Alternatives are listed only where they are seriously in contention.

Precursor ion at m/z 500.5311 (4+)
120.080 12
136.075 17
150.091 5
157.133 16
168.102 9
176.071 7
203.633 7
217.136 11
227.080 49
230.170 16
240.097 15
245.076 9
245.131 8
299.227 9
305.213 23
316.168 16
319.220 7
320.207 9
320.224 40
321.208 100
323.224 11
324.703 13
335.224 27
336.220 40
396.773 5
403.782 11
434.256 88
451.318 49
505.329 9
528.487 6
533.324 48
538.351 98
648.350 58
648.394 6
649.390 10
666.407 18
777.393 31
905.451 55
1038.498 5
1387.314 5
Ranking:
1. [+304.2071]-EVDEQMLAIQSK[+304.2071] (prob. 0.99)
Mods: a TMTpro tag on the N-terminus and a TMTpro tag on K12; Calculated mass: 1998.0953 Da; Observed mass: 1998.095 Da; Residues the ladder does not order: M6-I9
Explained peaks: int(ML-CO) (217.136), int(DE) (245.076), int(ML) (245.131), cleaved tag (305.213), int(MLA) (316.168), y3-H2O++ (324.703), b1 (434.256), y1 (451.318), a2 (505.329), b2 (533.324), y2 (538.351), b3 (648.350), y3-H2O (648.394), y3 (666.407), b4 (777.393), b5 (905.451)

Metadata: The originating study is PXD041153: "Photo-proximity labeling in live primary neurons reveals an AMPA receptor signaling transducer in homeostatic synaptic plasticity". The sample under study is from Rattus norvegicus. The sample: material: primary neurons. Protein digestion was performed with trypsin. Data acquired on Orbitrap Exploris 480. Where isotope peaks gave a fragment's charge, it was converted to its singly charged m/z.